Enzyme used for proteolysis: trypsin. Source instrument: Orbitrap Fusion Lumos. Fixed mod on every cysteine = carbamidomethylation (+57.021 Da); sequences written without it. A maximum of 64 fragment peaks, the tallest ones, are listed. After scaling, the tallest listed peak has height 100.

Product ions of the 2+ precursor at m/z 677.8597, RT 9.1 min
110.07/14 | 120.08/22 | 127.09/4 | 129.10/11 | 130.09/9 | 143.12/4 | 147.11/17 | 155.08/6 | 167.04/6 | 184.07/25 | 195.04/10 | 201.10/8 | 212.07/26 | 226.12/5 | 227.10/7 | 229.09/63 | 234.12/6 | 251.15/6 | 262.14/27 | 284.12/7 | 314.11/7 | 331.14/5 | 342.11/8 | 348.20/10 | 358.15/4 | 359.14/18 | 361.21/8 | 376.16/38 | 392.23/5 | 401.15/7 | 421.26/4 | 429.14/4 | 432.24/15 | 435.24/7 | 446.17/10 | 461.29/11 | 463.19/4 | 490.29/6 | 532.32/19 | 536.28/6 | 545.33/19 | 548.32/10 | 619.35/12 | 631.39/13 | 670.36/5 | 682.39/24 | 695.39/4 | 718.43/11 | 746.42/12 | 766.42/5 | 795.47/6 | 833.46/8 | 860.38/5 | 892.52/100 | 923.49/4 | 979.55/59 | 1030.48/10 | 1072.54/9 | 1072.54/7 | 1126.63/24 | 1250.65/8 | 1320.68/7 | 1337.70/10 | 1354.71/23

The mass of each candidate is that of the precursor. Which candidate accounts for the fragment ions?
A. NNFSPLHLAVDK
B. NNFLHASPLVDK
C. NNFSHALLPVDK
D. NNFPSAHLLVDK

The answer is A, NNFSPLHLAVDK. b and y ions that find a matching peak: 14 for A, 8 for B, 10 for C and 9 for D.

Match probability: 0.99
Peak annotations: 110.07 (Imm-H); 120.08 (Imm-F); 129.10 (y1-H2O); 130.09 (y1-NH3); 147.11 (y1); 201.10 (a2); 212.07 (b2-NH3); 229.09 (b2); 251.15 (LH internal); 262.14 (y2); 348.20 (PLH internal); 358.15 (b3-H2O); 359.14 (b3-NH3); 361.21 (y3); 376.16 (b3); 421.26 (HLAV internal); 432.24 (y4); 435.24 (SPLH internal); 446.17 (b4-NH3); 461.29 (PLHL internal); 463.19 (b4); 490.29 (y9²⁺); 532.32 (PLHLA internal); 545.33 (y5); 631.39 (PLHLAV internal); 682.39 (y6); 795.47 (y7); 892.52 (y8); 979.55 (y9); 1126.63 (y10); 1354.71 (prec)